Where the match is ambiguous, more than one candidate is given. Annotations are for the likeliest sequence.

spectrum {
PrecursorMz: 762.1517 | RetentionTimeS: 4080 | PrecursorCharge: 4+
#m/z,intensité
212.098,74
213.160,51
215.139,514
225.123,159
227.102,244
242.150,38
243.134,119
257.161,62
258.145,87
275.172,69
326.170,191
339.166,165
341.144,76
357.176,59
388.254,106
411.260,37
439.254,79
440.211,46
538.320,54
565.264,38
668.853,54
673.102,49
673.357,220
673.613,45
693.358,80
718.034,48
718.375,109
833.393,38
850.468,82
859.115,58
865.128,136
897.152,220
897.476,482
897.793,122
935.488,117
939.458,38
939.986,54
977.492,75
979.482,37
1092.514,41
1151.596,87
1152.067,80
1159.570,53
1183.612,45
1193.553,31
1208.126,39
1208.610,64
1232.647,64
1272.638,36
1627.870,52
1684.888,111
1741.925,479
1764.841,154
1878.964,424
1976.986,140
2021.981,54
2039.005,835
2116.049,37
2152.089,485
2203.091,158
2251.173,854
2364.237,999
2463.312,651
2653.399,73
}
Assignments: 275.172 = y2, 388.254 = y3, 850.468 = y7, 1627.870 = y14, 1684.888 = y15, 1741.925 = y16, 1878.964 = y17, 939.986 = y17^2+, 2039.005 = y18, 2152.089 = y19, 718.034 = y19^3+, 2251.173 = y20, 2364.237 = y21, 2463.312 = y22, 897.152 = y24^3+, 243.134 = b2, 357.176 = b3, 257.161 = y2-18, 258.145 = y2-17, 2021.981 = y18-17, 225.123 = b2-18, 339.166 = b3-18, 565.264 = b5-18, 215.139 = a2, 213.160 = internal VI, 227.102 = internal PE, 242.150 = internal LQ, 326.170 = internal PEV, 341.144 = internal NPE, 439.254 = internal PEVI, 440.211 = internal NPEV, 538.320 = internal PEVIV, 718.375 = y19^3+ isotope
Top candidate: EINPEVIVLC[Carbamidomethyl]HGGPIARPQDAEYVLQK
Confidence: very high
Modifications: carbamidomethylation on C10; Mass error: +0.8 ppm; Explained intensity: 73%; Cleavages seen: 14 of 26; Measured neutral mass: 3044.578 Da; Order not fixed by the main ion series: E1-I2, P4-E5, P14-D20, A21-V24, Q26-K27

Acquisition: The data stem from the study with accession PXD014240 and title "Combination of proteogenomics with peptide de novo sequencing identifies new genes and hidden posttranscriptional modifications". Sample from Sordaria macrospora. Sample conditions: strain: R19027 (wild type); genotype: wild type; genome: PRJNA391581; material: mycelium; time: 7 days; medium: BMM liquid medium; method: trypsin digestion, pH 8. The proteins underwent trypsin digestion.